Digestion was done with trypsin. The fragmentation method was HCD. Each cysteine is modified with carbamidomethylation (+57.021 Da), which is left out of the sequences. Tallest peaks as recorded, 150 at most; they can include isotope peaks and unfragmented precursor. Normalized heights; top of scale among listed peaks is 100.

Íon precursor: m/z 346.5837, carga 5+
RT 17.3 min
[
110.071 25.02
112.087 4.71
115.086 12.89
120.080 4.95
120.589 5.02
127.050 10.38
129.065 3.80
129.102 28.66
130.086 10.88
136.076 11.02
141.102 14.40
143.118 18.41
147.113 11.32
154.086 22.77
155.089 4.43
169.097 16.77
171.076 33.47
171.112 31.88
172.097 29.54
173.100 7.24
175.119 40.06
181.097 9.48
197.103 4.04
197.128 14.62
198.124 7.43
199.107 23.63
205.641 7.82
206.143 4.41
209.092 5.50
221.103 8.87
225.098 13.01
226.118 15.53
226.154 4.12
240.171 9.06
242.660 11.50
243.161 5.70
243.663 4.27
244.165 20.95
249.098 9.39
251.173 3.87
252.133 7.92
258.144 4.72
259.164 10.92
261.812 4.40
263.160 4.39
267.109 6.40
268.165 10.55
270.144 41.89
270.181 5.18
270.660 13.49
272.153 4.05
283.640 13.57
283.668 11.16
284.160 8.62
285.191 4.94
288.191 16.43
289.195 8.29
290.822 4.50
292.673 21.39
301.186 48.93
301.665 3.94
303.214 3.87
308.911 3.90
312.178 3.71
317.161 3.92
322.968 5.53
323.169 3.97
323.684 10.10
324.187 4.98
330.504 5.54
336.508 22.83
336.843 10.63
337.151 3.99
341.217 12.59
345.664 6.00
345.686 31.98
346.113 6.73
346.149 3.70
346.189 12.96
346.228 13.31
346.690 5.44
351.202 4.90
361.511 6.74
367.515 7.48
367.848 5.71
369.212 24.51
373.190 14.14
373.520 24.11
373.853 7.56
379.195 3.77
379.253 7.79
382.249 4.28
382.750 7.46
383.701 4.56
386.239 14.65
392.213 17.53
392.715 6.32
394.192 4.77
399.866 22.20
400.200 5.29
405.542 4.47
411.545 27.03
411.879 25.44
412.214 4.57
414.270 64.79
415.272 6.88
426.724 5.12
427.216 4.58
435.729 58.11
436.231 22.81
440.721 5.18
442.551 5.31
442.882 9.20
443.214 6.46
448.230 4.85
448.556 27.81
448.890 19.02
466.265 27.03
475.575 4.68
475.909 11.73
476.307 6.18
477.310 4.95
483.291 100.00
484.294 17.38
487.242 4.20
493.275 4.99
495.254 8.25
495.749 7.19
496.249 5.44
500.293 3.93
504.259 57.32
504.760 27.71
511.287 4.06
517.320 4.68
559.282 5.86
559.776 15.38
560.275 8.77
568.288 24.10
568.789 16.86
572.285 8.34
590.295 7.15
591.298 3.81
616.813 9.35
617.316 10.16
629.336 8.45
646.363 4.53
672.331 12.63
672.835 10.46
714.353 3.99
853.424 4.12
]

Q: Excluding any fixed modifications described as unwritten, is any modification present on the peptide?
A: Nope.

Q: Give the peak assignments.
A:
ion	m/z
y1	175.119
y4	517.320
y4²⁺	259.164
y5	646.363
y5²⁺	323.684
y6²⁺	392.213
y6³⁺	261.812
y7²⁺	435.729
y7³⁺	290.822
y8²⁺	504.259
y8³⁺	336.508
y9²⁺	568.288
y9³⁺	379.195
y10²⁺	616.813
y10³⁺	411.545
b2	199.107
b3	270.144
b4	369.212
y4-NH3	500.293
y5-NH3	629.336
y6-NH3²⁺	383.701
y7-NH3	853.424
y7-H2O²⁺	426.724
y7-NH3²⁺	427.216
y8-H2O²⁺	495.254
y8-NH3²⁺	495.749
y9-H2O²⁺	559.282
y9-NH3²⁺	559.776
y11-NH3²⁺	672.331
b2-H2O	181.097
b3-H2O	252.133
b4-H2O	351.202
a2	171.112
a4	341.217
PAV internal	268.165
PAVQP internal	493.275
immonium H	110.071
immonium R-NH3	112.087
y5²⁺+i	324.187
y8³⁺+i	336.843
y6²⁺+i	392.715
y10³⁺+i	411.879
y10³⁺+2i	412.214
y7²⁺+i	436.231
y8-NH3²⁺+i	496.249
y8²⁺+i	504.760
y9-NH3²⁺+i	560.275
y9²⁺+i	568.789
y10²⁺+i	617.316
y11-NH3²⁺+i	672.835

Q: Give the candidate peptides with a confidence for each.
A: TPAVQPQHSHESVRR
Assignment confidence: firm
Also possible: none in contention

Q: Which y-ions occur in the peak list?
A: y1, y4, y5, y6, y7, y8, y9 and y10.